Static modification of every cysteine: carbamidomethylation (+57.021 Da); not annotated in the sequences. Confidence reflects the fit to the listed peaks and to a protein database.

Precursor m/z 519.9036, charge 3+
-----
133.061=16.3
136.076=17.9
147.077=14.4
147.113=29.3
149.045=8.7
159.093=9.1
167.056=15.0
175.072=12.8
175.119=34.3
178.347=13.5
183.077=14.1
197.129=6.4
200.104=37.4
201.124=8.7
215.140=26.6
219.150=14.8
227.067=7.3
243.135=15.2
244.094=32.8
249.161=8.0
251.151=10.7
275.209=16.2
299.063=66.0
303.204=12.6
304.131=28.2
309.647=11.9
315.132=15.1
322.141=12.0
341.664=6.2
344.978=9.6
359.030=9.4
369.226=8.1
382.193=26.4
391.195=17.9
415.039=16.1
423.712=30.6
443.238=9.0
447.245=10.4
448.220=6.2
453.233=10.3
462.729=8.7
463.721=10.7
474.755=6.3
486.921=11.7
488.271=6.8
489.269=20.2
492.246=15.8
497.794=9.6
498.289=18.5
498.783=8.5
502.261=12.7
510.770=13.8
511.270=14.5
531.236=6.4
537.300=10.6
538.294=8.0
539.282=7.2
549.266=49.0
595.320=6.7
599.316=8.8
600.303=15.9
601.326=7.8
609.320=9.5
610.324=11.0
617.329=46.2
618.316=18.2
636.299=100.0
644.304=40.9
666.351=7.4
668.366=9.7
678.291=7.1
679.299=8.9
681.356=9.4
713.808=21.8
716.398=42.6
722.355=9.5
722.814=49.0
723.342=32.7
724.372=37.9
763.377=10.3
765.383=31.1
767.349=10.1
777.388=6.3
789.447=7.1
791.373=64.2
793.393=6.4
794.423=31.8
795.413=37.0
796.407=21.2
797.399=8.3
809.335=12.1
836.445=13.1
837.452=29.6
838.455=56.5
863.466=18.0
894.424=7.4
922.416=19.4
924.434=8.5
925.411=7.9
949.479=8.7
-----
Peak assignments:
175.119: y1
391.195: y3
492.246: y4
549.266: y5
636.299: y6
679.299: y12++
722.814: y13++
201.124: b2
644.304: b6
791.373: b7
922.416: b8
309.647: y6-H2O++
713.808: y13-H2O++
511.270: b5-H2O
763.377: a7
894.424: a8
Plausible peptides:
  ISDRGDFMSGTTDR | 99%
Mods: none; Elemental formula: C62H100N20O25S; Theoretical neutral mass: 1556.6889 Da; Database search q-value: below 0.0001; Observed mass: 1556.689 Da; Order not shown by the fragments: D3-D6, T12-D13
Probable co-eluting peptide: SSFVQADGVK, 2+, precursor 519.27. Ions: y1 147.113, b2 175.072, y3 303.204, b3 322.141, y5 489.269, y6 617.329, y7 716.398, y8 863.466

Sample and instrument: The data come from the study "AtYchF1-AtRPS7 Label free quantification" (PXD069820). The sample under study is from Arabidopsis thaliana. Experimental condition: material: whole seedlings; time: 11 days old. Peptides were produced with trypsin as the protease. MS instrument: Orbitrap Fusion Lumos | fragmentation: HCD.